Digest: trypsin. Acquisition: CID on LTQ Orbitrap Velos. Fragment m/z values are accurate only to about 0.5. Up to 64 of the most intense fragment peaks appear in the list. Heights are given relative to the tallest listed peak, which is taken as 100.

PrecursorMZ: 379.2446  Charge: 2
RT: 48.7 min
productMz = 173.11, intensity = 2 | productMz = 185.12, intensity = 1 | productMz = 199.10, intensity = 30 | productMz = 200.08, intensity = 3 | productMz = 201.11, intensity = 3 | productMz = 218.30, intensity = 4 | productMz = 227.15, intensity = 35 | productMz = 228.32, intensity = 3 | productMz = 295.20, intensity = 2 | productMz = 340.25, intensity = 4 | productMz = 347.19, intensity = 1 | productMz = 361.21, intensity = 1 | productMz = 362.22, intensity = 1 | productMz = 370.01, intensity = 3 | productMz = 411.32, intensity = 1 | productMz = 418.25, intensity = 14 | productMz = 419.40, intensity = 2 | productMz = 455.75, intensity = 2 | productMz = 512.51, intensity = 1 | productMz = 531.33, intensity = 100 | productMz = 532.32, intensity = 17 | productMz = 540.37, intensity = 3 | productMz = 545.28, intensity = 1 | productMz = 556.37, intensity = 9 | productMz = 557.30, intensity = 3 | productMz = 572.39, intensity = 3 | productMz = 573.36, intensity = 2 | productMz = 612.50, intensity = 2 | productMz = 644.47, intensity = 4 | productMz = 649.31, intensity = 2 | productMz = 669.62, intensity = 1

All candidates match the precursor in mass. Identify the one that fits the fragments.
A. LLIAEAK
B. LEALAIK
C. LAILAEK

A, which is LLIAEAK. Series b and y, matched ions: 9 for A, 1 for B and 5 for C.

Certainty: 0.99
Marked peaks: a2 at 199.10, y2-NH3 at 201.11, y2 at 218.30, b2 at 227.15, b3 at 340.25, y3 at 347.19, b4 at 411.32, y4 at 418.25, y4 M+1 at 419.40, y5 at 531.33, y5 M+1 at 532.32, b5 at 540.37, y6 at 644.47